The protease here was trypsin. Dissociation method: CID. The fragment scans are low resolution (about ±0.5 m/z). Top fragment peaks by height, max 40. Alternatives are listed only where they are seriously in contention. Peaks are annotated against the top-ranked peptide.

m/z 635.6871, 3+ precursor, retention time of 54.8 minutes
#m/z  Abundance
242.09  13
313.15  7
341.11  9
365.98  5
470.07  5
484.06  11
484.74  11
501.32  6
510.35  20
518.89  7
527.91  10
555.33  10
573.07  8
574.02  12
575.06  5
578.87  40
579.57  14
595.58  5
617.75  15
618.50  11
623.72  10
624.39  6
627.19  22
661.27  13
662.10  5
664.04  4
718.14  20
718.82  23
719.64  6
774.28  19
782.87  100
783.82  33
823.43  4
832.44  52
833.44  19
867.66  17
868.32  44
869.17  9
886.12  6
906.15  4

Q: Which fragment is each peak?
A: 242.09 is b3 | 313.15 is a4 | 341.11 is b4 | 470.07 is b5 | 501.32 is y9-H2O++ | 510.35 is y9++ | 555.33 is y15+++ | 617.75 is y11++ | 661.27 is y12++ | 718.82 is y13++ | 782.87 is y14++ | 832.44 is y15++ | 868.32 is y16++

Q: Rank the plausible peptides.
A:
#1 GLAVENSSQPHGLELIIK | confident

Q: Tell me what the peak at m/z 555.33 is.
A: The identity of the m/z 555.33 peak is y15+++: the last 15 residues (VENSSQPHGLELIIK), charge 3+.

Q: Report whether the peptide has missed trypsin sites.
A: No missed cleavages.

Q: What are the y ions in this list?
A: y9, y11, y12, y13, y14, y15 and y16.

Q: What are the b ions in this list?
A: b3, b4 and b5.